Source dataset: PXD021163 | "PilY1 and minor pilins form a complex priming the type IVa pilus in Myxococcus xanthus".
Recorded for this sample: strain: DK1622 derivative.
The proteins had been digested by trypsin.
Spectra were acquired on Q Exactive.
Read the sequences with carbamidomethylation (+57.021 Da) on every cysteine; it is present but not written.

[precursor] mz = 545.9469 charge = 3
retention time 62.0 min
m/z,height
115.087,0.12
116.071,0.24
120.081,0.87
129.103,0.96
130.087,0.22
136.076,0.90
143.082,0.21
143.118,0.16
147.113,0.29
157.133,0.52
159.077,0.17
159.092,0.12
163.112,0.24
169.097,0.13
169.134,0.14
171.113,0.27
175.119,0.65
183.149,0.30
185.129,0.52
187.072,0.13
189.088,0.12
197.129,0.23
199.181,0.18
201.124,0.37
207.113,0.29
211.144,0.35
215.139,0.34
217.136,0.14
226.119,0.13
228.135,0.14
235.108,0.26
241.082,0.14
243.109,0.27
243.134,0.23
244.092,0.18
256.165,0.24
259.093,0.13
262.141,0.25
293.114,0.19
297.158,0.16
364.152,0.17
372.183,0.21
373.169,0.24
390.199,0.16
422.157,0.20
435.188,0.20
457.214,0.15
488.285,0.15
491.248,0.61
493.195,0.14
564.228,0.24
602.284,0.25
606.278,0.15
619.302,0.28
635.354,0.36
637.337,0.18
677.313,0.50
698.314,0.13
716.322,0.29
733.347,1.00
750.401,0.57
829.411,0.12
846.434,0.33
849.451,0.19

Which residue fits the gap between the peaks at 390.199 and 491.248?
Here the gap is 101.049, a match for threonine (T) with its residue mass of 101.048.

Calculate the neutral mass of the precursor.
Using (m/z − 1.00728) × 3, the mass is 1634.819 Da.

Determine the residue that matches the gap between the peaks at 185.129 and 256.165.
Gap 71.036: alanine (A), residue mass 71.037.

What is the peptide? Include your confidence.
IAAYEELLNQTQDK 0.99

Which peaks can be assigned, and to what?
y1-H2O	129.103
y1-NH3	130.087
Y immonium	136.076
y1	147.113
a2	157.133
b2	185.129
b3	256.165
y2	262.141
internal AYE	364.152
y3-NH3	373.169
y3	390.199
internal YEE	422.157
internal AAYE	435.188
y4	491.248
internal AYEE	493.195
y5-NH3	602.284
y5	619.302
b6	677.313
y6-NH3	716.322
y6	733.347
y7-NH3	829.411
y7	846.434